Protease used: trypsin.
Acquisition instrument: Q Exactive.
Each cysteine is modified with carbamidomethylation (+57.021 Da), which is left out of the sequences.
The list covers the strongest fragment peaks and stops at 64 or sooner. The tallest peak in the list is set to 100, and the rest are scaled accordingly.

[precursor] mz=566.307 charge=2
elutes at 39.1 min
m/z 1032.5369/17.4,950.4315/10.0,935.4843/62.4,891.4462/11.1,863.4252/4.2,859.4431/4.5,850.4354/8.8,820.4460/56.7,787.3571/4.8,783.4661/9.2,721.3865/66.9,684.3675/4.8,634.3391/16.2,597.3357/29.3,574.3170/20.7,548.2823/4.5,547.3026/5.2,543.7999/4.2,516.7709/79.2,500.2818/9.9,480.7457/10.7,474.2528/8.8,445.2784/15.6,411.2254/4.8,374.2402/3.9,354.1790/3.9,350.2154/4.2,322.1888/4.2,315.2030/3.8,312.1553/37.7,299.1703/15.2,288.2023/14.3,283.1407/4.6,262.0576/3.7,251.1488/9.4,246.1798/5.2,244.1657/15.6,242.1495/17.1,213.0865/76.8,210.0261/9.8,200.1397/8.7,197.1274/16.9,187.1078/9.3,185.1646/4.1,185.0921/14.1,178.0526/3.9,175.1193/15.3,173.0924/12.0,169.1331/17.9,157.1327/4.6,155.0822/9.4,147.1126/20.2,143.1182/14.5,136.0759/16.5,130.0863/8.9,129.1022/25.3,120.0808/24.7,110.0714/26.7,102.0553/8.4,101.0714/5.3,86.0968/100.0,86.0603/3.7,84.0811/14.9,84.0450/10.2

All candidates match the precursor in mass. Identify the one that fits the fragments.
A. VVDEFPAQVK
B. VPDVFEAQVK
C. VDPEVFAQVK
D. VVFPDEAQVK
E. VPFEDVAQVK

B, i.e. VPDVFEAQVK.

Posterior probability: 0.99
Peak assignments:
  147.11 y(1)
  246.18 y(2)
  374.24 y(3)
  445.28 y(4)
  574.32 y(5)
  721.39 y(6)
  820.45 y(7)
  935.48 y(8)
  1032.54 y(9)
  516.77 y(9)²⁺
  197.13 b(2)
  312.16 b(3)
  411.23 b(4)
  129.10 y(1)-H2O
  130.09 y(1)-NH3
  169.13 a(2)
  185.09 internal-PD-CO
  213.09 internal-PD
  299.17 internal-AQV
  84.05 imm(E-H2O)
  84.08 imm(K-NH3)
  101.07 imm(Q)
  102.06 imm(E)
  120.08 imm(F)